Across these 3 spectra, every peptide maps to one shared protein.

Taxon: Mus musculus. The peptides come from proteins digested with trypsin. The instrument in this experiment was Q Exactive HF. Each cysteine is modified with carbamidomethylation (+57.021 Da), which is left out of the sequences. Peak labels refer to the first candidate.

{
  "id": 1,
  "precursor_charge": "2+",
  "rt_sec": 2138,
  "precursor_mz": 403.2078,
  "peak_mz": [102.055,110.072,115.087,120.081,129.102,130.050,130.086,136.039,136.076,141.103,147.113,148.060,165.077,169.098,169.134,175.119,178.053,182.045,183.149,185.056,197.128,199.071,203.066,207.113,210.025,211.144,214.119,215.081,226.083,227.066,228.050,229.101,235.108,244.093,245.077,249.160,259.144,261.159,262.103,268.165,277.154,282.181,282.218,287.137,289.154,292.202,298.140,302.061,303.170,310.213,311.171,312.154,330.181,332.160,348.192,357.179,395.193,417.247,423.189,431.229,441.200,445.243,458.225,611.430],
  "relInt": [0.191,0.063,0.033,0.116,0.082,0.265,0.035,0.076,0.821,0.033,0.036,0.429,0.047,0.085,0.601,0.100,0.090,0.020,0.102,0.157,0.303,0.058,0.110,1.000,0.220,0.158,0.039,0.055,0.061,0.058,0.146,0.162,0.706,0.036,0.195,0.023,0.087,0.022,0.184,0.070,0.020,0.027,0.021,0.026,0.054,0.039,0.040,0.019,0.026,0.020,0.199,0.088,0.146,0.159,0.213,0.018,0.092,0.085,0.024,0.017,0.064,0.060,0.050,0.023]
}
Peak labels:
y1: 148.060
y2: 262.103
y4: 458.225
b2: 235.108
b3: 348.192
b4: 445.243
y1-H2O: 130.050
y2-H2O: 244.093
y2-NH3: 245.077
y4-NH3: 441.200
b3-H2O: 330.181
a2: 207.113
a4: 417.247
int(PV-CO): 169.134
int(LP-CO): 183.149
int(PV): 197.128
int(LP): 211.144
int(VN): 214.119
int(YL-CO): 249.160
int(YL): 277.154
int(LPV): 310.213
int(PVN): 311.171
imm. E: 102.055
imm. Y: 136.076
Sequences that fit: {"AYLPVNE": "high, 95%"}

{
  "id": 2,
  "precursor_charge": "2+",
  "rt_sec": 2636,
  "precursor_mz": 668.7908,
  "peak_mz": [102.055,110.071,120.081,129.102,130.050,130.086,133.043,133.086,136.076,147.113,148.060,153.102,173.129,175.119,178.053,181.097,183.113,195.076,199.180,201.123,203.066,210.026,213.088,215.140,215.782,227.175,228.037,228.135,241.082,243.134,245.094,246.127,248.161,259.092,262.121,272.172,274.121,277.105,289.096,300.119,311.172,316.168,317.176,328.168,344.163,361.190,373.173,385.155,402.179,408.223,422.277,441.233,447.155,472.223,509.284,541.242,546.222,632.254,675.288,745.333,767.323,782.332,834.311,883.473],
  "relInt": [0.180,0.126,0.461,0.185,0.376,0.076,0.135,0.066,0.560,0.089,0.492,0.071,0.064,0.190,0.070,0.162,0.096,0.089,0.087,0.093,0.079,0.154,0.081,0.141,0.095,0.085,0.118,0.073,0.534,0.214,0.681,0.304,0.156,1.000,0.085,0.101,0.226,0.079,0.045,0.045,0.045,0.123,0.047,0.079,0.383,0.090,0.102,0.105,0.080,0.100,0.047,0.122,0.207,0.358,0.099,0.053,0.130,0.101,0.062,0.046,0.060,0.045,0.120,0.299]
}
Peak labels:
y1: 148.060
y2: 277.105
b2: 203.066
b3: 300.119
b4: 447.155
b5: 546.222
b7: 834.311
y1-H2O: 130.050
y2-H2O: 259.092
int(PM[+15.9949]V): 344.163
int(QCI): 402.179
int(PM[+15.9949]VQ): 472.223
int(PM[+15.9949]VQC): 632.254
int(PM[+15.9949]VQCI): 745.333
imm. E: 102.055
imm. C(cam): 133.043
Sequences that fit: {"SDPM[+15.9949]VQCIIEE": "very high, 99%"}

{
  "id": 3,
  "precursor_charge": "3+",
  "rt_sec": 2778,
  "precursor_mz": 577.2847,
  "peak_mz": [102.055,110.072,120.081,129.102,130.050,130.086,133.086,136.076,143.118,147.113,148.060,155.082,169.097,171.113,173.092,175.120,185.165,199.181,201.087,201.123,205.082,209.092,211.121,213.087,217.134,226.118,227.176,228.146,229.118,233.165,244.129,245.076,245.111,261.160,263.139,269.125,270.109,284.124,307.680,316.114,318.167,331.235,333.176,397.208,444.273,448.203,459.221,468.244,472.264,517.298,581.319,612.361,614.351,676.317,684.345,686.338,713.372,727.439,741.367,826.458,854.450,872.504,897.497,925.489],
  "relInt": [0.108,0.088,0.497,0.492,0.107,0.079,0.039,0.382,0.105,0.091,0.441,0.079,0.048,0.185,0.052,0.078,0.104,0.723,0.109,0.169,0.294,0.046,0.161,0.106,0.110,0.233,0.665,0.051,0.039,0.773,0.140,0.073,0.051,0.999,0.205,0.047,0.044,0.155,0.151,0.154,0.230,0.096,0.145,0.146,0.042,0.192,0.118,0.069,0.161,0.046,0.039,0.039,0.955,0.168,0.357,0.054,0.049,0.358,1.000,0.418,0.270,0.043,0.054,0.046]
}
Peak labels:
y1: 148.060
y2: 205.082
y3: 333.176
y4: 448.203
y6: 676.317
b2: 228.146
b4: 472.264
b6: 684.345
b7: 741.367
b8: 854.450
b9: 925.489
y1-H2O: 130.050
b2-NH3: 211.121
a4: 444.273
a7: 713.372
a8: 826.458
a9: 897.497
int(PDG): 270.109
int(AED): 316.114
imm. E: 102.055
imm. F: 120.081
Sequences that fit: {"ARPFPDGLAEDIDKGE": "very high, 99%"}

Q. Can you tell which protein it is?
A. Elongation factor 2 (Eef2, P58252).

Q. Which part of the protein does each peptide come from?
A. SDPMVQCIIEE (530-540), ARPFPDGLAEDIDKGE (606-621), AYLPVNE (786-792).

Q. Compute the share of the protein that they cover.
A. Covered: 34 of 858 residues = 4%.